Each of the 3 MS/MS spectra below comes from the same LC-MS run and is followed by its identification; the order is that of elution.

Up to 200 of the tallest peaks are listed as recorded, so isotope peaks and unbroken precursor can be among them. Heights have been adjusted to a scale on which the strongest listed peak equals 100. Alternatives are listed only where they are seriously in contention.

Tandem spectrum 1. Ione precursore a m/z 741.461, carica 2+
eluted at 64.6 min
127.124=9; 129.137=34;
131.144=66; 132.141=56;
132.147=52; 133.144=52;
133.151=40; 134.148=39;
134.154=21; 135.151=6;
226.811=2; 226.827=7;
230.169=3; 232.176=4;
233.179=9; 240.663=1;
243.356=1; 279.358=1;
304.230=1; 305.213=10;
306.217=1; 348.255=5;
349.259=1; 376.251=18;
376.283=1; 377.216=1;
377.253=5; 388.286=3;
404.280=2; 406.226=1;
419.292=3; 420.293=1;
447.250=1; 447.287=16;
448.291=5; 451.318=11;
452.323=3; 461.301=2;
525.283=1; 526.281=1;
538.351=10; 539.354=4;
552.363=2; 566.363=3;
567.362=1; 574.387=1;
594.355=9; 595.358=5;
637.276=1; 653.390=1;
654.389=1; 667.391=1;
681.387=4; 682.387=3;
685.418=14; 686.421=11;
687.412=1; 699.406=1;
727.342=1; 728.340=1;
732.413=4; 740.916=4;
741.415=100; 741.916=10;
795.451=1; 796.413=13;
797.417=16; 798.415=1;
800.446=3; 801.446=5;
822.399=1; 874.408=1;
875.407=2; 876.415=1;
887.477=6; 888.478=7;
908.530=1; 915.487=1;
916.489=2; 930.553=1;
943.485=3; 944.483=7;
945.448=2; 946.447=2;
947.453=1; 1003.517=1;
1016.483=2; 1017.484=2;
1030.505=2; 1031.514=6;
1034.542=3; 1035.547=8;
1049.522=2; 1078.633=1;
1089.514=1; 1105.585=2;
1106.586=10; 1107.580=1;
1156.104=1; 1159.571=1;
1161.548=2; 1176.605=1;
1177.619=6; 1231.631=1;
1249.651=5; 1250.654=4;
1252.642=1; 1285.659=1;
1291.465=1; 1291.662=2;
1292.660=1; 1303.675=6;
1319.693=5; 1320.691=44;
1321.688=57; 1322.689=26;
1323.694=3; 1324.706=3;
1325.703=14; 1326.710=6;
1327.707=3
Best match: [TMTpro]-VGILQDTK[TMTpro], 0.90
PTMs: a TMTpro tag on the N-terminus and a TMTpro tag on K8
Elemental formula: C54[13C]14H118N12[15N]4O19
Source protein: Uncharacterized protein (Bd1012, Q6MP53)
Measured neutral mass: 1480.907 Da
What each peak is: y1 = 451.318 | y2 = 552.363 | y3 = 667.391 | y4 = 795.451 | y5 = 908.530 | y7 = 1078.633 | b1 = 404.280 | b2 = 461.301 | b3 = 574.387 | b6 = 930.553 | a1 = 376.283 | tag ion = 305.213 | reporter = 127.124 | reporter = 129.137 | reporter = 131.144 | reporter = 132.141 | reporter = 132.147 | reporter = 133.144 | reporter = 133.151 | reporter = 134.148 | reporter = 134.154 | reporter = 135.151 | tag ion isotope = 306.217 | y1 isotope = 452.323
Likely also present: [TMTpro]-AAFSDFSK[TMTpro] (2+), giving b2 = 447.287 | y2 = 538.351 | b3 = 594.355 | b4 = 681.387 | y3 = 685.418 | b5 = 796.413 | y4 = 800.446 | y5 = 887.477 | b6 = 943.485 | b7 = 1030.505 | y6 = 1034.542 | y7 = 1105.585

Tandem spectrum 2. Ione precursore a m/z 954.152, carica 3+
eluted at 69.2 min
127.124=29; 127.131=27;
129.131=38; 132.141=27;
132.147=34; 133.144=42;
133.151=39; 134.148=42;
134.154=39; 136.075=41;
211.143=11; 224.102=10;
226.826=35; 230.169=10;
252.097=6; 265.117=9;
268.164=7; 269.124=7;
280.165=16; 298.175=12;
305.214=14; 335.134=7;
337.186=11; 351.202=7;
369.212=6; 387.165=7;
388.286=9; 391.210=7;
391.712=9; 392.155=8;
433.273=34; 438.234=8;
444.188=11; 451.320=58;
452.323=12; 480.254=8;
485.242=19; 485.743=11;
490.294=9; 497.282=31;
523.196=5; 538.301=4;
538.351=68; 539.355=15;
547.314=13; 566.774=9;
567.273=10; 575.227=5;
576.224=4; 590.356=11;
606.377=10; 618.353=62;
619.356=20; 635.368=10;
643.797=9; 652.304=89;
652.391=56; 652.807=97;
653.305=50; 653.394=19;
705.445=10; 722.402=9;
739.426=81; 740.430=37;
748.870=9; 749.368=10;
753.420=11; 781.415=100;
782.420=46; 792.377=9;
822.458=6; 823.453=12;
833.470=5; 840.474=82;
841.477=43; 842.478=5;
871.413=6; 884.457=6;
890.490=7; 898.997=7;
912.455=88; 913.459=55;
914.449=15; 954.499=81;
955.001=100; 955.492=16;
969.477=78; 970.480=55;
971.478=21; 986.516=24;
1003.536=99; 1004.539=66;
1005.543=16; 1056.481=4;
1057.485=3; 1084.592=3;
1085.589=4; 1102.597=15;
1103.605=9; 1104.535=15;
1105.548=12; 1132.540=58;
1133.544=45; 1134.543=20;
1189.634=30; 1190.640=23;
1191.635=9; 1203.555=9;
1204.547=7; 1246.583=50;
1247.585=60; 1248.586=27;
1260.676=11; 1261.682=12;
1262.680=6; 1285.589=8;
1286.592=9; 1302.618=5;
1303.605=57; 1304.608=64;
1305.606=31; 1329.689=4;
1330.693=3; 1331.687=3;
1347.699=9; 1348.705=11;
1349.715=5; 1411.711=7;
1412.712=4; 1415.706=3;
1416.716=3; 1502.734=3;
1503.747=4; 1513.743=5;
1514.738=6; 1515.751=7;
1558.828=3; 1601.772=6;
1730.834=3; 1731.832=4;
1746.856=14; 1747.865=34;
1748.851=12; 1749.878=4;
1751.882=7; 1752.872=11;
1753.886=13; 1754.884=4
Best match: [TMTpro]-QGGAYMGYNGPLSASVYTSNSK[TMTpro], 0.99
PTMs: a TMTpro tag on the N-terminus and a TMTpro tag on K22
Elemental formula: C113[13C]14H196N28[15N]4O40S
Source protein: EF-hand domain-containing protein (Bd2723, Q6MJP7)
Measured neutral mass: 2859.434 Da
What each peak is: y1 = 451.320 | y2 = 538.351 | y3 = 652.391 | y4 = 739.426 | y5 = 840.474 | y6 = 1003.536 | y7 = 1102.597 | y8 = 1189.634 | y9 = 1260.676 | y10 = 1347.699 | b1 = 433.273 | b2 = 490.294 | b3 = 547.314 | b4 = 618.353 | b5 = 781.415 | b6 = 912.455 | b7 = 969.477 | b8 = 1132.540 | b9 = 1246.583 | b10 = 1303.605 | b12 = 1513.743 | y3-NH3 = 635.368 | y4-NH3 = 722.402 | y5-H2O = 822.458 | y5-NH3 = 823.453 | y6-NH3 = 986.516 | y7-H2O = 1084.592 | y10-H2O = 1329.689 | b10-H2O = 1285.589 | a4 = 590.356 | a5 = 753.420 | a6 = 884.457 | int. PL = 211.143 | int. YT = 265.117 | int. GPL = 268.164 | int. NGP = 269.124 | int. PLS-H2O = 280.165 | int. PLS = 298.175 | int. GYN = 335.134 | int. PLSA = 369.212 | int. GYNG = 392.155 | imm. Y = 136.075 | tag ion = 305.214 | reporter = 127.124 | reporter = 127.131 | reporter = 129.131 | reporter = 132.141 | reporter = 132.147 | reporter = 133.144 | reporter = 133.151 | reporter = 134.148 | reporter = 134.154 | y1 isotope = 452.323 | y2 isotope = 539.355 | b4 isotope = 619.356 | y3 isotope = 653.394 | y4 isotope = 740.430 | b5 isotope = 782.420 | y5 isotope = 841.477 | y5 2nd isotope = 842.478 | b6 isotope = 913.459 | b7 isotope = 970.480 | b7 2nd isotope = 971.478 | y6 isotope = 1004.539 | y6 2nd isotope = 1005.543 | y7-H2O isotope = 1085.589 | y7 isotope = 1103.605 | b8 isotope = 1133.544 | b8 2nd isotope = 1134.543 | y8 isotope = 1190.640 | y8 2nd isotope = 1191.635 | b9 isotope = 1247.585 | b9 2nd isotope = 1248.586 | y9 isotope = 1261.682 | y9 2nd isotope = 1262.680 | b10-H2O isotope = 1286.592 | b10 isotope = 1304.608 | b10 2nd isotope = 1305.606 | y10-H2O isotope = 1330.693 | y10-H2O 2nd isotope = 1331.687 | y10 isotope = 1348.705 | y10 2nd isotope = 1349.715 | b12 isotope = 1514.738 | b12 2nd isotope = 1515.751
Likely also present: [TMTpro]-TSLVFGQMNEPPGAR (2+), giving y5 = 497.282 | b3 = 606.377 | b4 = 705.445 | y8 = 871.413 | y10 = 1056.481 | y11 = 1203.555 | y12 = 1302.618 | b10 = 1411.711 | y13 = 1415.706 | y14 = 1502.734

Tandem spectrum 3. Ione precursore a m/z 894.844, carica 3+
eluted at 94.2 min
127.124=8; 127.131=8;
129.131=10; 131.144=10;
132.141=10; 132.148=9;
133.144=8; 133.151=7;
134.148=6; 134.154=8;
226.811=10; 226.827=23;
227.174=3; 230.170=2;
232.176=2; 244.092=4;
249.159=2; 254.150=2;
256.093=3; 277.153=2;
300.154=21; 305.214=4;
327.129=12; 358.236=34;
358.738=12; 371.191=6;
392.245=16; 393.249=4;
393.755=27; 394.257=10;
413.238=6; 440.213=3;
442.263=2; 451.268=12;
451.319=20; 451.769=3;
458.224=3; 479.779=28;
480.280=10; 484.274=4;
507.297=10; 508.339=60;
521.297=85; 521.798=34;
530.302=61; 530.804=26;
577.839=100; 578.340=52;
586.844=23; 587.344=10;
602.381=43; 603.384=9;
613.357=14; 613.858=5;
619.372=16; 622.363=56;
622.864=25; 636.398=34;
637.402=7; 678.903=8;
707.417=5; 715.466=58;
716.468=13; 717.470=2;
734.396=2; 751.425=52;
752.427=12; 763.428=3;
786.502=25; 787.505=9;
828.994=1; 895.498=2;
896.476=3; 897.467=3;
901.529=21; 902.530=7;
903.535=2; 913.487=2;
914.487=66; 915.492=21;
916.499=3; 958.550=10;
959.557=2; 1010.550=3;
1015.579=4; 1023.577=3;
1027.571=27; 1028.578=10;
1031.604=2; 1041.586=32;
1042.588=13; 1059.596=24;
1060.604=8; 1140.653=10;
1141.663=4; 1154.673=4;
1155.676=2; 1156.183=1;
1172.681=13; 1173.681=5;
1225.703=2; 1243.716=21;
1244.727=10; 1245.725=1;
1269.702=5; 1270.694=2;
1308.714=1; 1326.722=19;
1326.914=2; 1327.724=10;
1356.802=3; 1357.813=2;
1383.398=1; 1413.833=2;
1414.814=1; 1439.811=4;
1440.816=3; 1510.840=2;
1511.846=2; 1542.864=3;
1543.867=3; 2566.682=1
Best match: [TMTpro]-SPLIADGTLAIGELLYDQGK[TMTpro], 0.99
PTMs: a TMTpro tag on the N-terminus and a TMTpro tag on K20
Elemental formula: C109[13C]14H202N24[15N]4O37
Source protein: Adventurous gliding motility protein U (agmU, Q6MMZ1)
Measured neutral mass: 2681.510 Da
What each peak is: y1 = 451.319 | y2 = 508.339 | y3 = 636.398 | y4 = 751.425 | y5 = 914.487 | y6 = 1027.571 | y7 = 1140.653 | y8 = 1269.702 | y9 = 1326.722 | y10 = 1439.811 | y11 = 1510.840 | b1 = 392.245 | b3 = 602.381 | b4 = 715.466 | b5 = 786.502 | b6 = 901.529 | b7 = 958.550 | b8 = 1059.596 | b9 = 1172.681 | b10 = 1243.716 | b11 = 1356.802 | b12 = 1413.833 | b13 = 1542.864 | y3-NH3 = 619.372 | y4-NH3 = 734.396 | y5-H2O = 896.476 | y5-NH3 = 897.467 | y6-NH3 = 1010.550 | y9-H2O = 1308.714 | b8-H2O = 1041.586 | b9-H2O = 1154.673 | b10-H2O = 1225.703 | a8 = 1031.604 | int. LI = 227.174 | int. DQ = 244.092 | int. LY-CO = 249.159 | int. LY = 277.153 | int. IAD = 300.154 | int. AIGE = 371.191 | int. LIAD = 413.238 | tag ion = 305.214 | reporter = 127.124 | reporter = 127.131 | reporter = 129.131 | reporter = 131.144 | reporter = 132.141 | reporter = 132.148 | reporter = 133.144 | reporter = 133.151 | reporter = 134.148 | reporter = 134.154 | b1 isotope = 393.249 | b3 isotope = 603.384 | y3 isotope = 637.402 | b4 isotope = 716.468 | b4 2nd isotope = 717.470 | y4 isotope = 752.427 | b5 isotope = 787.505 | b6 isotope = 902.530 | b6 2nd isotope = 903.535 | y5 isotope = 915.492 | y5 2nd isotope = 916.499 | b7 isotope = 959.557 | y6 isotope = 1028.578 | b8-H2O isotope = 1042.588 | b8 isotope = 1060.604 | y7 isotope = 1141.663 | b9-H2O isotope = 1155.676 | b9 isotope = 1173.681 | b10 isotope = 1244.727 | b10 2nd isotope = 1245.725 | y9 isotope = 1327.724 | b11 isotope = 1357.813 | y10 isotope = 1440.816 | y11 isotope = 1511.846 | b13 isotope = 1543.867

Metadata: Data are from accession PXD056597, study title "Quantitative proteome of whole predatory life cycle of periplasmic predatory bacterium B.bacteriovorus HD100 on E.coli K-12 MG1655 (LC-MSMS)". Organism: Bdellovibrio bacteriovorus HD100. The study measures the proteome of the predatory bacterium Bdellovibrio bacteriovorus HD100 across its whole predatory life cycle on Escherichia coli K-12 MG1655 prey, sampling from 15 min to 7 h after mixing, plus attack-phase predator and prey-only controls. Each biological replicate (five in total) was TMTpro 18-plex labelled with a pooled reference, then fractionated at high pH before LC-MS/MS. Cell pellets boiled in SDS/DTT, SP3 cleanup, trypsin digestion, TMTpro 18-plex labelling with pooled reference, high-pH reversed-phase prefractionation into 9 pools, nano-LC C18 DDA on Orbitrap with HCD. Sample conditions: strain: HD100 and K-12 MG1655; material: cell pellet; genotype: wild type; medium: Ca/HEPES buffer. Digestion: trypsin. MS used: Orbitrap Fusion Lumos.